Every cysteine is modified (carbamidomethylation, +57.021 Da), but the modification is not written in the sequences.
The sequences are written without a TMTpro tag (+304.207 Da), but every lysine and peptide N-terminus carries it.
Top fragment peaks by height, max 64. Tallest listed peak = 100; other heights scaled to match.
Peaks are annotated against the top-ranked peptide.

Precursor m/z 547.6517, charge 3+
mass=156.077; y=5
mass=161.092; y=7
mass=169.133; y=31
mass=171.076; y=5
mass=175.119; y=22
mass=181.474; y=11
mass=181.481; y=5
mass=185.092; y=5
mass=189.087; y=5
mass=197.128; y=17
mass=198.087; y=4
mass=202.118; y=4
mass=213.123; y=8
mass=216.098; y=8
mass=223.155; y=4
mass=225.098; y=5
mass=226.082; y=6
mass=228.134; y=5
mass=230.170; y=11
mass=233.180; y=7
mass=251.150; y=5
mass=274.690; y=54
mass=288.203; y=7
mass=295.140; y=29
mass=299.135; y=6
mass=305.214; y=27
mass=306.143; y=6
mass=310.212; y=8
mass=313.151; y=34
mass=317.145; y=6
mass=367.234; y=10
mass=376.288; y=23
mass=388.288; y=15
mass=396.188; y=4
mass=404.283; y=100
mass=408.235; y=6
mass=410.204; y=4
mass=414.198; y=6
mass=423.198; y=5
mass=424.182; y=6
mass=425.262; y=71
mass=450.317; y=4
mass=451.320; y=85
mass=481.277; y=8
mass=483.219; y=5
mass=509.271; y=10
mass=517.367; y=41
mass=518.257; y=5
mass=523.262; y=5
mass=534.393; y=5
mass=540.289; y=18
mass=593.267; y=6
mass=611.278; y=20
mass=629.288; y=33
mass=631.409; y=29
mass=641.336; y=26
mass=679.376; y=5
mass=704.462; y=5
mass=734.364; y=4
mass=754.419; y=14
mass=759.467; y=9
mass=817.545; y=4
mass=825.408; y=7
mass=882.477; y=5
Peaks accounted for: b1 at 404.283, y3 at 425.262, b2 at 517.367, b3 at 631.409, cleaved tag at 305.214, y5 at 641.336, a1 at 376.288, y1 at 175.119, y4 at 540.289, y6 at 754.419, b4 at 759.467, y2 at 288.203, y3-NH3 at 408.235, y4-NH3 at 523.262, y7 at 882.477
First choice: VLNQQLTN(deam)HIR 99%
Modified residues: deamidation on N8
Calculated mass: 1639.9330 Da
Precursor mass error: +0.1 ppm
Bond coverage: 10 of 10
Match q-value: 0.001
Observed mass: 1639.933 Da

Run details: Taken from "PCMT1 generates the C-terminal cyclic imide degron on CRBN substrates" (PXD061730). Organisms in this study: Homo sapiens and Mus musculus. The study tests whether the enzyme PCMT1 forms the C-terminal cyclic imide degron recognised by cereblon (CRBN), and how PCMT1 and CRBN regulate substrates such as GLUL and PPA1. The deposited runs are high-pH fractions of one TMT-multiplexed proteome of hippocampus from wild-type and Crbn knockout mice, with 4 mice per genotype. Peptides were generated by digestion with trypsin. Mass spectrometer Orbitrap Eclipse, fragmentation HCD.